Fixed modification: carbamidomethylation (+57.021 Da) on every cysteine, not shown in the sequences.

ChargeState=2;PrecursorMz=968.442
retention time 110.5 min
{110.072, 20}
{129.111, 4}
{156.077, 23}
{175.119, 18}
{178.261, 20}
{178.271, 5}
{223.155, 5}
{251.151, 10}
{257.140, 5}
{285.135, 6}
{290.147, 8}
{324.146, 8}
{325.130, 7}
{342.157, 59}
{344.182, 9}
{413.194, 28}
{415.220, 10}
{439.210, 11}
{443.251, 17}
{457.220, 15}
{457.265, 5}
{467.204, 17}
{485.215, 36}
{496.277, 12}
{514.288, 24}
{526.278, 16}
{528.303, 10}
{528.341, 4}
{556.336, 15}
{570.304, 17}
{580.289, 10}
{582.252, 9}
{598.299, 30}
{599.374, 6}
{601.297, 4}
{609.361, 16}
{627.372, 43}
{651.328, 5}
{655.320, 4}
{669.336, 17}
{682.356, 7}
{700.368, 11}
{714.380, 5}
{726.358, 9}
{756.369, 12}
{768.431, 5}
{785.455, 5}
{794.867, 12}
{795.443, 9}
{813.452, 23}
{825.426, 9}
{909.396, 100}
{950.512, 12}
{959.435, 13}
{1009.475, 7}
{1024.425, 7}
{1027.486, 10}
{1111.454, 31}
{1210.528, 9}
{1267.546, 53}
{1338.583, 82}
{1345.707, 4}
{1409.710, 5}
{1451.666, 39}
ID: EAFHLAGVSDPTEYEDR (0.99)
Matched intensity: 57%; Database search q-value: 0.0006; From protein: 7-cyano-7-deazaguanine synthase (queC, Q2K3X0); Location: 204-220; Residues whose order the peaks leave open: E1-F3, P11-E13, Y14-E15
What each peak is:
mz,ion
909.396,y7
1338.583,y12
1267.546,y11
1451.666,y13
485.215,b4
1111.454,y9
598.299,b5
110.072,immonium H
175.119,y1
570.304,a5
669.336,b6
467.204,b4-H2O
457.220,a4
959.435,precursor-H2O++
794.867,y14++
1027.486,b10
580.289,b5-H2O
251.151,int. HL
825.426,b8
726.358,b7
582.252,y4
1210.528,y10
290.147,y2
1024.425,y8
1009.475,b10-H2O
285.135,int. FH
651.328,b6-H2O
257.140,int. FH-CO
223.155,int. HL-CO

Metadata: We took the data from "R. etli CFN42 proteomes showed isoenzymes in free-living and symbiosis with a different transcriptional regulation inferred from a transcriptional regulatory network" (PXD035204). The sample comes from Rhizobium etli CFN 42. Conditions of this sample: strain: CFN42; material: free-living cells; setting: free-living culture; time: 6 h growth; medium: minimal medium with ammonium chloride and succinate. Peptides were generated by digestion with trypsin. Recorded with HCD fragmentation (instrument: LTQ).